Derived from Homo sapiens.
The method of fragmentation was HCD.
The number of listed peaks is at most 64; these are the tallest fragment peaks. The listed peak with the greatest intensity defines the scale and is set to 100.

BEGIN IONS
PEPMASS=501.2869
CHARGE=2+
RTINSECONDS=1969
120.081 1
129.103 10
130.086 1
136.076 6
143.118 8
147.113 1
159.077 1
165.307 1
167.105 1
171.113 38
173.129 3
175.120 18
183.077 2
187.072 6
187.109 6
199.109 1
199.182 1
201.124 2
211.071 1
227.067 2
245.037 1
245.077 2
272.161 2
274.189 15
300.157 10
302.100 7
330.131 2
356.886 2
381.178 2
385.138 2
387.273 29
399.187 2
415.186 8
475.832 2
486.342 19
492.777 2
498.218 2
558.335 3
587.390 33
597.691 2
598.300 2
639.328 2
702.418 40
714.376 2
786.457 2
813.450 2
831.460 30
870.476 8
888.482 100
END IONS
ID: IGEDTVLVR (near certain)
Modifications: none
Elemental formula: C43H76N12O15
Calculated mass: 1000.5553 Da
Cleavages seen: 8 of 8
Neutral mass: 1000.559 Da
Residues whose order the peaks leave open: none
Interpreted peaks: 888.482 y8, 702.418 y6, 171.113 b2, 587.390 y5, 831.460 y7, 387.273 y3, 486.342 y4, 175.120 y1, 274.189 y2, 300.157 b3, 870.476 y8-H2O, 415.186 b4, 143.118 a2, 302.100 internal-GED, 187.072 internal-GE, 173.129 internal-TV-CO, 201.124 internal-TV, 245.077 internal-ED, 813.450 y7-H2O, 227.067 internal-ED-H2O, 272.161 a3, 498.218 b5-H2O, 492.777 precursor-NH3++, 159.077 internal-GE-CO